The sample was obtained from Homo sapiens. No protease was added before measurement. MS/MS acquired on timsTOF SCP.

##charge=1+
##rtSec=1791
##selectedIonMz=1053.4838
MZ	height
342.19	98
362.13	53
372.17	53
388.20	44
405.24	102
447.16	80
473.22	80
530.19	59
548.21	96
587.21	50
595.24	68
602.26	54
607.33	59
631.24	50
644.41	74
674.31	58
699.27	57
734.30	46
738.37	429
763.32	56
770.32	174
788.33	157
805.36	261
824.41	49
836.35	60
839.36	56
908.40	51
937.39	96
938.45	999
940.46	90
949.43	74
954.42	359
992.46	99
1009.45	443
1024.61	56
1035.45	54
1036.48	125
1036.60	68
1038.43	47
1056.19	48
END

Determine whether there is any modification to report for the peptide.
No modification to report.

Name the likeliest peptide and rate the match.
#1 DAEMTTRMV (99%)

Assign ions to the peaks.
m/z 405.24: y(3)
m/z 447.16: b(4)
m/z 530.19: b(5)-H2O
m/z 548.21: b(5)
m/z 607.33: y(5)
m/z 631.24: b(6)-H2O
m/z 738.37: y(6)
m/z 788.33: b(7)-NH3
m/z 805.36: b(7)
m/z 938.45: y(8)
m/z 1035.45: prec-H2O
m/z 1036.48: prec-NH3

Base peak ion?
Peak m/z 938.45 -> y(8): the last 8 residues (AEMTTRMV), charge 1+.

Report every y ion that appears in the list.
y3, y5, y6 and y8.